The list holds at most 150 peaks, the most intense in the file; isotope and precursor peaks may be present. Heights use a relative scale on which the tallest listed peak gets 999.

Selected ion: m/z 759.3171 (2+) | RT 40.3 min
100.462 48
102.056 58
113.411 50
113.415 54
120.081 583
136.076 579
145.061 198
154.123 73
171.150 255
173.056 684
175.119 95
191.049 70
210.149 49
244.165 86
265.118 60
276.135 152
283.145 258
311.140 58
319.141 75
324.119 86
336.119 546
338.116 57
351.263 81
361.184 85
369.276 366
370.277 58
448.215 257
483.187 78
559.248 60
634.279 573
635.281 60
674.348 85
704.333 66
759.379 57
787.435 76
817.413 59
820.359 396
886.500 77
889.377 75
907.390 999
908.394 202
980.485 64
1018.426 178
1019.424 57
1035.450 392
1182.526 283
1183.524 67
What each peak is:
* 175.119 = y1
* 361.184 = y3
* 448.215 = y4
* 634.279 = y6
* 820.359 = y7
* 907.390 = y8
* 1035.450 = y9
* 1182.526 = y10
* 173.056 = b1
* 336.119 = b2
* 483.187 = b3
* 559.248 = y5-H2O
* 889.377 = y8-H2O
* 1018.426 = y9-NH3
* 145.061 = a1
* 276.135 = internal FQ
* 283.145 = internal YF-CO
* 311.140 = internal YF
* 102.056 = immonium E
* 120.081 = immonium F
* 136.076 = immonium Y
* 635.281 = y6 M+1
* 908.394 = y8 M+1
* 1019.424 = y9-NH3 M+1
* 1183.524 = y10 M+1
Best candidate: (+43.01)-EYFQSWGESGER
Conf.: fairly confident
Modifications: carbamylation on the N-terminus | Explained intensity: 78% | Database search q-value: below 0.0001 | Species: Mus musculus | Residues whose order the peaks leave open: G7-E8, G10-E11

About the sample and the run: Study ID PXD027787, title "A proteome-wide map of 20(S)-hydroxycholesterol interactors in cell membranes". The sample is from Mus musculus. Experimental condition: strain: NIH3T3; material: cell lysate; extract: biotinylated 20(S)-hydroxycholesterol probe pulldown. Cleaved with trypsin. The peptide ions were fragmented by HCD.